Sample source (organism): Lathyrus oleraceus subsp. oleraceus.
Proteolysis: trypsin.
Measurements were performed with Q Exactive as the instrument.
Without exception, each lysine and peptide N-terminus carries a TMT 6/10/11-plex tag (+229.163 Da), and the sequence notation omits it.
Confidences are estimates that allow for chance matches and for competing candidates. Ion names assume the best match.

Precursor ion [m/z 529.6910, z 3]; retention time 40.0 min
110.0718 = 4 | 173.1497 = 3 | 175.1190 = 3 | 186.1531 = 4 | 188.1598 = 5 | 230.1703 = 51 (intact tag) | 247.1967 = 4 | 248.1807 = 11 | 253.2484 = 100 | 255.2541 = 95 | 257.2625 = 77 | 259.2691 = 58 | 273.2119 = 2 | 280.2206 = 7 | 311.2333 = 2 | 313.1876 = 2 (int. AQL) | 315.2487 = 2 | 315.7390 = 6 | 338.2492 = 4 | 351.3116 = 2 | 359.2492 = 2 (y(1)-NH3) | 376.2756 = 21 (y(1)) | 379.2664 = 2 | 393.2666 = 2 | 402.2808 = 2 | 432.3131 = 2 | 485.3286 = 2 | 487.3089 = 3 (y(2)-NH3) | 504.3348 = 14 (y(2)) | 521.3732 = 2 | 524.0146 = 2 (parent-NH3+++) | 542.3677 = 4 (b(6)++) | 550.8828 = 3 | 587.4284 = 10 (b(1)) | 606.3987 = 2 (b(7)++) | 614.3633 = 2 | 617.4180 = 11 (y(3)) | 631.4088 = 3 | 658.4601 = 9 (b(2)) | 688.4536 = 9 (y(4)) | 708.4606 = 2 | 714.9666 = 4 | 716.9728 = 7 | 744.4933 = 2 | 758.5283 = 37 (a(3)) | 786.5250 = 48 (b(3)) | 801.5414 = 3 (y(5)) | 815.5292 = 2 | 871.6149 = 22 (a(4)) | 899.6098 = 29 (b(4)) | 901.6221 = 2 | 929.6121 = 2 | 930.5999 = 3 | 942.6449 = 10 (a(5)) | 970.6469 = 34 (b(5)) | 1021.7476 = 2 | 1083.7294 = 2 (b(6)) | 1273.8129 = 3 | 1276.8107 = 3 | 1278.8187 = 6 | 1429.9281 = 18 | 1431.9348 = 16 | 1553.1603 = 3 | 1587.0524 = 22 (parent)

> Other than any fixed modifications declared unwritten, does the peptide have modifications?
No modification to report.

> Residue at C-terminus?
The residue is lysine (K).

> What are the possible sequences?
KAQLALQK
Estimated confidence: very high

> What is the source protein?
Membrane-associated protein VIPP1, chloroplastic (VIPP1, Q03943, Pisum sativum), residues 134 to 141.